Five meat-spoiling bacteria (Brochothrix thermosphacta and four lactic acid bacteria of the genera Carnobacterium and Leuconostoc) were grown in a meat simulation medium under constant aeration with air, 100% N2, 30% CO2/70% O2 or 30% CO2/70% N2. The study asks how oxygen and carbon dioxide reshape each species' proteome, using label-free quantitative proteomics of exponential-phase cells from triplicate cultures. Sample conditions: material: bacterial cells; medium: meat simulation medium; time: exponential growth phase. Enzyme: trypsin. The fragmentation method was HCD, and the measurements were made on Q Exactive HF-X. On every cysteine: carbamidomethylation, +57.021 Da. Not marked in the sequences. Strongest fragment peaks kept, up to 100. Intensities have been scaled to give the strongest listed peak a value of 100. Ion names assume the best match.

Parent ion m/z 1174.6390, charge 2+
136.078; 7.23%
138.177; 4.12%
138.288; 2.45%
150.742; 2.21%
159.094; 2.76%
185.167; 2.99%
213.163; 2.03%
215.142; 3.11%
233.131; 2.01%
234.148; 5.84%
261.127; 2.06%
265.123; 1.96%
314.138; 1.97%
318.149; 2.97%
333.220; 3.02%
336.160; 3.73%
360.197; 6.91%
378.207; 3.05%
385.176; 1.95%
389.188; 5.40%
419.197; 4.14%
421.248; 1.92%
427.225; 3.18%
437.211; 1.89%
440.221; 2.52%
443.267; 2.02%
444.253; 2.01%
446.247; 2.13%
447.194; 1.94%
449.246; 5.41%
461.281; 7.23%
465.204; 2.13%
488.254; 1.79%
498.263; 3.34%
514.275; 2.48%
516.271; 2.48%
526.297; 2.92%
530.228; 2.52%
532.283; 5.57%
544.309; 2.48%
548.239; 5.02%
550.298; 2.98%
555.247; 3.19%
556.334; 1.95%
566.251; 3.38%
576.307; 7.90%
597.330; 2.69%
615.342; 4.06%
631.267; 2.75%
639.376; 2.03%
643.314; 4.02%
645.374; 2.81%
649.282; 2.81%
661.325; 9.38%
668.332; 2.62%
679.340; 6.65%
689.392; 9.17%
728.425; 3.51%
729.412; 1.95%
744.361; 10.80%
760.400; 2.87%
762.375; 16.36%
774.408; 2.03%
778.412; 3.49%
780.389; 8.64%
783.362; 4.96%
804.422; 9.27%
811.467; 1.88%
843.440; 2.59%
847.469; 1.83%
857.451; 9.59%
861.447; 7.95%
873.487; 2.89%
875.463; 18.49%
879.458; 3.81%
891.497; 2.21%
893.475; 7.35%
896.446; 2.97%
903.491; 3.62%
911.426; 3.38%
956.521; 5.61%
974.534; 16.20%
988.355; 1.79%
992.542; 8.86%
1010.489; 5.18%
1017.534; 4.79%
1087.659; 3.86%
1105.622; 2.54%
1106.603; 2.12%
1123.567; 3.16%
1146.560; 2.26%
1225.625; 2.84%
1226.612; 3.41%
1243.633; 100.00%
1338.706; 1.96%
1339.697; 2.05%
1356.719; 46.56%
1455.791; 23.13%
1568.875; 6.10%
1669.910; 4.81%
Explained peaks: 234.148 y_2 +SK; 333.220 y_3 +V; 461.281 y_4 +Q; 576.307 y_5 +D; 689.392 y_6 +L; 804.422 y_7 +D; 903.491 y_8 +V; 1017.534 y_9 +N; 1243.633 y_11 +PE; 1356.719 y_12 +L; 1455.791 y_13 +V; 1568.875 y_14 +L; 1669.910 y_15 +T; 215.142 b_2 +LT; 378.207 b_3 +Y; 449.246 b_4 +A; 550.298 b_5 +T; 679.340 b_6 +E; 780.389 b_7 +T; 893.475 b_8 +L; 992.542 b_9 +V; 1105.622 b_10 +L; 443.267 y_4-18; 444.253 y_4-17; 1225.625 y_11-18; 1226.612 y_11-17; 1338.706 y_12-18; 1339.697 y_12-17; 360.197 b_3-18; 532.283 b_5-18; 661.325 b_6-18; 762.375 b_7-18; 875.463 b_8-18; 974.534 b_9-18; 421.248 a_4; 185.167 internal LV-28; 213.163 internal LV; 265.123 internal TY; 318.149 internal TYA-18; 336.160 internal TYA; 437.211 internal TYAT; 440.221 internal PENV; 465.204 internal YATE; 555.247 internal PENVD; 668.332 internal PENVDL; 136.078 Imm-Y
Shortlist:
1) LTYATETLVLPENVDLDQVSK, probability 99%
Modified residues: none | Molecular formula: C104H170N24O37 | Mass error: +20.3 ppm | Matched intensity: 69% | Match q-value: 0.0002 | Neutral mass: 2347.263 Da | Order not shown by the fragments: L1-T2, P11-E12, S20-K21